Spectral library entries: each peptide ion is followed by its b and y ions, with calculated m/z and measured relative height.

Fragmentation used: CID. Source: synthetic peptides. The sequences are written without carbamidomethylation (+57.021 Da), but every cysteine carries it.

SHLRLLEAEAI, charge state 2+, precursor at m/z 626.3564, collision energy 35
[203.139,2] = y2+
[225.098,2] = b2+
[304.187,1] = b5++
[332.182,1] = y3+
[338.182,1] = b3+
[360.729,1] = b6++
[403.219,2] = y4+
[425.251,3] = b7++
[460.769,8] = b8++
[494.283,2] = b4+
[514.311,1] = y9++
[525.291,52] = b9++
[532.261,3] = y5+
[560.809,100] = b10++
[582.840,2] = y10++
[607.367,2] = b5+
[645.345,1] = y6+
[720.452,11] = b6+
[758.429,1] = y7+
[849.494,11] = b7+
[914.531,2] = y8+
[920.531,7] = b8+
[1027.615,3] = y9+
[1049.574,7] = b9+
[1120.611,2] = b10+

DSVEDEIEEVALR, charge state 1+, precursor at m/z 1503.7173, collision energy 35
[431.177,1] = b4+
[458.309,4] = y4+
[546.204,1] = b5+
[587.351,8] = y5+
[675.247,1] = b6+
[716.394,1] = y6+
[788.331,1] = b7+
[829.478,10] = y7+
[917.373,1] = b8+
[958.520,45] = y8+
[1046.416,2] = b9+
[1073.547,16] = y9+
[1145.484,1] = b10+
[1202.590,1] = y10+
[1216.522,1] = b11+
[1301.658,3] = y11+
[1329.606,1] = b12+
[1388.690,100] = y12+

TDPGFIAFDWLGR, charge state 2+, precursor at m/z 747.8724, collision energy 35
[217.082,1] = b2+
[232.140,1] = y2+
[314.135,1] = b3+
[345.224,1] = y3+
[371.156,1] = b4+
[432.722,1] = y7++
[489.264,1] = y8++
[518.225,8] = b5+
[531.304,3] = y4+
[591.309,1] = y10++
[631.309,11] = b6+
[639.835,100] = y11++
[646.331,4] = y5+
[697.349,1] = y12++
[702.346,6] = b7+
[793.399,8] = y6+
[849.414,3] = b8+
[864.436,15] = y7+
[964.441,2] = b9+
[977.520,13] = y8+
[1124.589,1] = y9+
[1150.520,1] = b10+
[1181.610,1] = y10+
[1263.604,3] = b11+
[1278.663,2] = y11+
[1320.626,1] = b12+
[1393.690,1] = y12+

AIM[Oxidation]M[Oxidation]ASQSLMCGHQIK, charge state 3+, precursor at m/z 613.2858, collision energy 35
[185.128,2] = b2+
[260.197,1] = y2+
[263.161,1] = y4++
[291.672,1] = y5++
[332.164,4] = b3+
[371.687,1] = y6++
[388.255,1] = y3+
[437.207,2] = y7++
[479.199,1] = b4+
[493.749,1] = y8++
[525.314,2] = y4+
[537.265,3] = y9++
[550.236,4] = b5+
[582.336,3] = y5+
[637.268,1] = b6+
[644.810,14] = y11++
[680.329,10] = y12++
[725.801,1] = b13++
[742.366,4] = y6+
[753.847,41] = y13++
[827.364,100] = y14++
[846.372,4] = b15++
[852.359,1] = b8+
[873.407,3] = y7+
[883.906,1] = y15++
[965.443,1] = b9+
[986.491,1] = y8+
[1073.523,1] = y9+
[1096.484,1] = b10+
[1201.582,1] = y10+
[1288.614,1] = y11+
[1313.536,1] = b12+
[1359.651,1] = y12+

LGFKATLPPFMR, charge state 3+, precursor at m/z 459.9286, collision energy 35
[171.113,1] = b2+
[175.119,1] = y1+
[223.642,1] = b4++
[227.118,1] = y3++
[259.160,1] = b5++
[275.644,2] = y4++
[306.159,1] = y2+
[309.684,1] = b6++
[318.181,1] = b3+
[324.170,100] = y5++
[366.226,11] = b7++
[380.712,1] = y6++
[414.753,21] = b8++
[431.236,4] = y7++
[446.276,1] = b4+
[453.228,5] = y3+
[463.279,1] = b9++
[517.313,1] = b5+
[530.802,1] = y9++
[550.281,32] = y4+
[602.333,1] = b11++
[604.336,2] = y10++
[618.361,3] = b6+
[632.847,3] = y11++
[647.333,17] = y5+
[731.445,55] = b7+
[760.417,1] = y6+
[828.498,1] = b8+

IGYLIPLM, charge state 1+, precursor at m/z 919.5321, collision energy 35
[263.142,1] = y2+
[334.176,24] = b3+
[360.195,25] = y3+
[447.260,63] = b4+
[473.279,5] = y4+
[560.344,100] = b5+
[586.363,1] = y5+
[657.397,9] = b6+
[749.427,1] = y6+
[770.481,18] = b7+
[806.448,1] = y7+

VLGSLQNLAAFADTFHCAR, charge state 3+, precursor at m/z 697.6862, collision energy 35
[213.160,2] = b2+
[246.156,1] = y2+
[270.181,1] = b3+
[272.126,1] = y4++
[357.213,1] = b4+
[396.185,1] = y6++
[406.187,1] = y3+
[470.297,1] = b5+
[489.217,1] = y8++
[543.246,2] = y4+
[598.269,4] = y10++
[598.356,4] = b6+
[633.788,4] = y11++
[690.314,1] = y5+
[690.330,1] = y12++
[712.399,1] = b7+
[747.351,7] = y13++
[791.362,1] = y6+
[811.381,15] = y14++
[825.483,2] = b8+
[843.436,2] = b16++
[867.923,11] = y15++
[896.520,2] = b9+
[906.389,2] = y7+
[911.439,7] = y16++
[923.451,2] = b17++
[939.949,100] = y17++
[967.557,1] = b10+
[977.426,1] = y8+
[996.491,3] = y18++
[1114.625,1] = b11+
[1124.494,1] = y9+
[1185.663,1] = b12+
[1195.531,1] = y10+
[1266.568,1] = y11+
[1300.690,1] = b13+
[1379.652,1] = y12+
[1401.737,1] = b14+
[1493.695,1] = y13+

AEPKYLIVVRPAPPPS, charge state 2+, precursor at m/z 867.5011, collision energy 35
[298.140,1] = b3+
[300.155,4] = y3+
[397.208,26] = y4+
[426.235,1] = b4+
[460.272,1] = y9++
[468.245,1] = y5+
[507.305,1] = b9++
[565.298,8] = y6+
[573.356,1] = y11++
[585.356,1] = b10++
[589.298,8] = b5+
[669.401,1] = b12++
[702.382,12] = b6+
[717.927,1] = b13++
[718.935,2] = y13++
[721.399,37] = y7+
[766.453,7] = b14++
[767.461,100] = y14++
[814.980,7] = b15++
[815.466,11] = b7+
[820.468,25] = y8+
[831.983,2] = y15++
[914.535,7] = b8+
[919.536,39] = y9+
[1013.603,16] = b9+
[1032.620,32] = y10+
[1145.704,28] = y11+
[1169.704,26] = b10+
[1266.757,1] = b11+
[1308.767,23] = y12+
[1337.794,20] = b12+
[1434.847,3] = b13+
[1436.862,1] = y13+
[1531.900,1] = b14+
[1533.915,1] = y14+

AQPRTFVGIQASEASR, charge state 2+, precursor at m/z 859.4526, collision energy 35
[262.151,1] = y2+
[297.156,1] = b3+
[333.188,23] = y3+
[453.257,11] = b4+
[459.736,1] = y9++
[462.231,8] = y4+
[509.270,1] = y10++
[549.263,12] = y5+
[554.305,5] = b5+
[585.325,8] = b11++
[620.300,14] = y6+
[633.328,3] = y12++
[701.373,16] = b6+
[711.378,5] = y13++
[748.358,18] = y7+
[759.905,100] = y14++
[772.397,10] = b15++
[800.441,33] = b7+
[823.934,8] = y15++
[861.442,2] = y8+
[918.464,72] = y9+
[970.547,31] = b9+
[1017.532,30] = y10+
[1098.605,26] = b10+
[1164.601,33] = y11+
[1169.643,17] = b11+
[1256.675,7] = b12+
[1265.648,48] = y12+
[1385.717,63] = b13+
[1456.754,5] = b14+
[1518.802,1] = y14+
[1543.786,23] = b15+

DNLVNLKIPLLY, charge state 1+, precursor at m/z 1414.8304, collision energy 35
[408.249,1] = y3+
[442.230,2] = b4+
[505.302,1] = y4+
[556.273,1] = b5+
[618.386,1] = y5+
[669.357,16] = b6+
[746.481,3] = y6+
[797.452,6] = b7+
[859.565,1] = y7+
[910.536,100] = b8+
[973.608,2] = y8+
[1007.588,2] = b9+
[1072.677,1] = y9+
[1120.672,8] = b10+
[1185.760,1] = y10+
[1233.757,32] = b11+
[1299.803,9] = y11+

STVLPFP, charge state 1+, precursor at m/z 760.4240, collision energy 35
[263.139,2] = y2+
[288.155,2] = b3+
[360.192,87] = y3+
[401.239,8] = b4+
[473.276,12] = y4+
[498.292,5] = b5+
[572.344,3] = y5+
[645.361,100] = b6+
[673.392,1] = y6+

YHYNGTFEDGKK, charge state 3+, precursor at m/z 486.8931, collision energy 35
[138.108,1] = y2++
[147.113,3] = y1+
[151.068,1] = b2++
[166.618,4] = y3++
[224.132,4] = y4++
[275.208,2] = y2+
[288.653,3] = y5++
[289.622,2] = b4++
[301.130,75] = b2+
[318.132,2] = b5++
[332.229,15] = y3+
[362.187,37] = y6++
[368.656,9] = b6++
[412.711,10] = y7++
[441.222,8] = y8++
[442.190,6] = b7++
[447.256,39] = y4+
[464.193,11] = b3+
[498.243,8] = y9++
[506.712,1] = b8++
[564.225,3] = b9++
[576.299,52] = y5+
[578.236,8] = b4+
[579.775,100] = y10++
[592.736,1] = b10++
[635.257,14] = b5+
[648.304,47] = y11++
[656.783,4] = b11++
[723.367,50] = y6+
[736.305,29] = b6+
[824.415,2] = y7+
[881.436,4] = y8+
[883.373,10] = b7+
[995.479,2] = y9+
[1012.416,2] = b8+
[1127.443,1] = b9+
[1184.464,1] = b10+